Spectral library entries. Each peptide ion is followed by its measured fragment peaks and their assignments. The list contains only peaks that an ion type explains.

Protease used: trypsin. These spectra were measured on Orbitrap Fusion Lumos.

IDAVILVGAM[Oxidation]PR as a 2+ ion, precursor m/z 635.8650
(175.12 22) y1
(201.12 12) a2
(228.14 45) int. VGA
(229.12 39) b2
(255.15 10) y2-NH3
(272.17 19) y2
(284.20 14) int. AVI
(286.14 37) int. DAV
(300.16 7) b3
(371.23 13) a4
(397.28 8) int. AVIL
(399.23 82) b4
(419.21 8) y3
(426.25 8) y4-CH4SO
(483.27 59) y5-CH4SO
(484.31 10) a5
(490.25 15) y4
(512.31 37) b5
(547.27 90) y5
(582.34 63) y6-CH4SO
(625.39 7) b6
(646.34 83) y6
(695.42 93) y7-CH4SO
(759.42 100) y7
(808.51 44) y8-CH4SO
(872.50 46) y8
(978.61 8) y10-CH4SO
(1157.64 8) y11
Probability: 0.99